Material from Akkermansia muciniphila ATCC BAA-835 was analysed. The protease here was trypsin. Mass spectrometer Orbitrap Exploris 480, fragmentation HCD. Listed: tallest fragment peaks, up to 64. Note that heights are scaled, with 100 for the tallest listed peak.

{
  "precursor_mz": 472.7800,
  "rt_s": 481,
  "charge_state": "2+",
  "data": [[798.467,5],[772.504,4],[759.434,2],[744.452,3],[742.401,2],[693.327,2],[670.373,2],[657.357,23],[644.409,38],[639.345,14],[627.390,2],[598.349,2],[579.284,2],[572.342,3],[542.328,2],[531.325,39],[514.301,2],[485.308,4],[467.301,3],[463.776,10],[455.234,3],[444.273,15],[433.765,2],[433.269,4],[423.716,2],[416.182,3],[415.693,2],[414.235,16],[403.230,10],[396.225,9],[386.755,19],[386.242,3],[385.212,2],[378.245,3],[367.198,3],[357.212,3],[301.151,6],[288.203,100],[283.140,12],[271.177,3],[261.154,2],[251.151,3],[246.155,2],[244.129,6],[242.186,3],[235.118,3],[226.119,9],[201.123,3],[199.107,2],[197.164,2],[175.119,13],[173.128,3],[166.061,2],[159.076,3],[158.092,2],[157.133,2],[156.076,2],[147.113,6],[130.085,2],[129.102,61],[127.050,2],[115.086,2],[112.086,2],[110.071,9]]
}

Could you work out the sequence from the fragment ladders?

In neutral form, the 2+ precursor at m/z 472.7800 has a mass of 943.545 Da.

y series, read from the C-terminus, starting from water plus a proton (19.018):
y1 175.119: +156.101 = R
y2 288.203: +113.084 = L/I
y3 403.230: +115.027 = D
y4 531.325: +128.095 = K
y5 644.409: +113.084 = L/I
y6 772.504: +128.095 = K
Remaining mass between the last y ion and MH+: 172.05 = perhaps D + G (order unknown)

With a proton (1.007) as the starting point, the b ladder from the N-terminus reads:
b ion 301.151: +300.144 = a stretch of undetermined residues
b ion 414.235: +113.084 = L/I
b ion 542.328: +128.093 = K
b ion 657.357: +115.029 = D
From the end of the b ladder to the whole peptide (MH+, less water): 269.19 = perhaps L/I + R (order unknown)

Reading, N- to C-terminus: [172.05]KLKDLR (unresolved stretches are given as masses). Leu and Ile weigh the same, so both are written L.

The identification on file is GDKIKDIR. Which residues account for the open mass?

GD accounts for the 172.05 gap (calc. 172.048).
Whole peptide: calculated 943.545 Da, measured 943.545.

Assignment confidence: very high
Matched peaks: 112.086 R-NH3 immonium | 158.092 y1-NH3 | 175.119 y1 | 199.107 b4-NH3^2+ | 242.186 internal KI | 244.129 internal DK | 271.177 y2-NH3 | 283.140 b3-H2O | 288.203 y2 | 301.151 b3 | 357.212 internal DKI | 378.245 y6-NH3^2+ | 386.242 a4 | 386.755 y6^2+ | 396.225 b4-H2O | 403.230 y3 | 414.235 b4 | 444.273 y7^2+ | 463.776 prec-H2O^2+ | 485.308 internal DKIK | 514.301 y4-NH3 | 531.325 y4 | 542.328 b5 | 639.345 b6-H2O | 644.409 y5 | 657.357 b6 | 772.504 y6